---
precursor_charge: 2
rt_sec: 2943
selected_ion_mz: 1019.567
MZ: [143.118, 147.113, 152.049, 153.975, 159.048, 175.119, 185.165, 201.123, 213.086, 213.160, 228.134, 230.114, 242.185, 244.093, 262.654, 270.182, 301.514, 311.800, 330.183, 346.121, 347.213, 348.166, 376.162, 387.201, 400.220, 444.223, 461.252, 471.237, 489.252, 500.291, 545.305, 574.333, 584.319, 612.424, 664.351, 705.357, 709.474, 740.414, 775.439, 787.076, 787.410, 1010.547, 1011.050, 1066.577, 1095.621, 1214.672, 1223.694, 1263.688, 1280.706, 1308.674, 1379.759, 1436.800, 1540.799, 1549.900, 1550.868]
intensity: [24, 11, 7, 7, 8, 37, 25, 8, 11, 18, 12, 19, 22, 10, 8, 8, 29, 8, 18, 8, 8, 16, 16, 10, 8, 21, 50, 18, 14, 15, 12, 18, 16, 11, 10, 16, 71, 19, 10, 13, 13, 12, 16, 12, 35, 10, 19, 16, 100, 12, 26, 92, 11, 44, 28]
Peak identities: 1280.706 is y12, 1436.800 is y14, 709.474 is y6, 461.252 is a6, 1549.900 is y15, 1095.621 is y10, 1379.759 is y13, 185.165 is internal LV-CO, 1223.694 is y11, 740.414 is b9-H2O, 213.160 is internal LV, 471.237 is b6-H2O, 348.166 is a5, 376.162 is b5, 1263.688 is y12-NH3, 1011.050 is parent-NH3++, 584.319 is b7-H2O, 489.252 is b6, 228.134 is internal GGI, 1010.547 is parent-H2O++, 612.424 is y5, 147.113 is y1, 775.439 is y15++, 270.182 is internal LGV
Proposed peptide: GGFGGILGVGQGSQNPPRLVK, probability 99%
PTMs: none; Elemental formula: C90H148N28O26; Matched intensity: 60%; Cleavages seen: 10 of 20; Neutral mass: 2037.119 Da

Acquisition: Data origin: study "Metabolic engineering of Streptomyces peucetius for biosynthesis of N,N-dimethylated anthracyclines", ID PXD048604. The biological material was derived from Streptomyces peucetius subsp. caesius. Protease for the digest: trypsin. Fragmentation: HCD; instrument: Q Exactive HF.